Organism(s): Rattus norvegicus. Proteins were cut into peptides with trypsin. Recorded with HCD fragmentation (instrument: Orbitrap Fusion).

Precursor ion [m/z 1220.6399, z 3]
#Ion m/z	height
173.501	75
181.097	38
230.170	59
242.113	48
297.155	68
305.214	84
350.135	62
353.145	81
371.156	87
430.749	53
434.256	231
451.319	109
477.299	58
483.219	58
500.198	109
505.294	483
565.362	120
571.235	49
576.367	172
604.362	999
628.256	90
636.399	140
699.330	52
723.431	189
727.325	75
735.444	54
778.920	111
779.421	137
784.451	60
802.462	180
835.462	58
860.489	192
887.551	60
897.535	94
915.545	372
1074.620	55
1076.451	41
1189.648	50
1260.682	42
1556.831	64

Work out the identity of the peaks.
242.113 [internal-PGS], 297.155 [internal-PAQ], 305.214 [whole tag], 350.135 [internal-SFD], 371.156 [internal-PGSE], 430.749 [y5++], 434.256 [b1], 451.319 [y1], 477.299 [a2], 483.219 [internal-PAQAD], 500.198 [internal-PGSEE], 505.294 [b2], 565.362 [y2], 571.235 [internal-PGSEEA], 576.367 [a3], 604.362 [b3], 636.399 [y3], 723.431 [y4], 778.920 [y12++], 779.421 [y12++ M+1], 784.451 [b5-H2O], 802.462 [b5], 835.462 [y13++], 860.489 [y5], 887.551 [a6], 897.535 [b6-H2O], 915.545 [b6], 1074.620 [y7], 1189.648 [y8], 1260.682 [y9], 1556.831 [y12]

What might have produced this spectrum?
1) [+304.2071]-EAVPTLPGSEEAGVSFDLPAQADTLHSANK[+304.2071] 99%

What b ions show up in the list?
b1, b2, b3, b5 and b6.